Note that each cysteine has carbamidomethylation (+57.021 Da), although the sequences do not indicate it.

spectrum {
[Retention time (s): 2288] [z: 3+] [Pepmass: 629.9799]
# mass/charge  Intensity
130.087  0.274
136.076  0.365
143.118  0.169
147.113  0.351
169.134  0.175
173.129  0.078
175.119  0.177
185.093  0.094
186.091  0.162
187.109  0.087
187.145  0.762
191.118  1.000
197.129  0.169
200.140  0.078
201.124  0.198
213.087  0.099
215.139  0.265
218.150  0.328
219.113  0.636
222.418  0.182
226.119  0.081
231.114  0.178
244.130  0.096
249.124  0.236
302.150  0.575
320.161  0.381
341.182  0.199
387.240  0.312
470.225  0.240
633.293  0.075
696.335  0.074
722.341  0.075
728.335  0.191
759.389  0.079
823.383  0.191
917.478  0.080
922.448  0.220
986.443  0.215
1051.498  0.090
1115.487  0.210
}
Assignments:
147.113: y1
218.150: y2
722.341: y6
823.383: y7
986.443: y8
1115.487: y9
728.335: y12²⁺
219.113: b2
320.161: b3
130.087: y1-NH3
200.140: y2-H2O
201.124: y2-NH3
759.389: y7-CH4SO
922.448: y8-CH4SO
1051.498: y9-CH4SO
696.335: y12-CH4SO²⁺
302.150: b3-H2O
191.118: a2
185.093: int PD-CO
187.145: int TI-CO
197.129: int TI-H2O
213.087: int PD
215.139: int TI
231.114: int FT-H2O
244.130: int DK
249.124: int FT
341.182: int PDK
470.225: int PDKE
136.076: imm. Y
Putative IDs:
1. AFTIPDKEYTM[Oxidation]EEVAK 0.90
Mods: oxidation on M11 | Error: +10.9 ppm | Protein match: fumarate reductase (NADH) (SMACR_05782, A0A8S8ZKZ3) | Taxon: Sordaria macrospora

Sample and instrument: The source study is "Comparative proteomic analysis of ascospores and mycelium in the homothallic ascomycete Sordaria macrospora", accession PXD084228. The sample material stems from Sordaria macrospora. Digestion enzyme: trypsin. The spectra come from Q Exactive HF, and fragmentation was by HCD.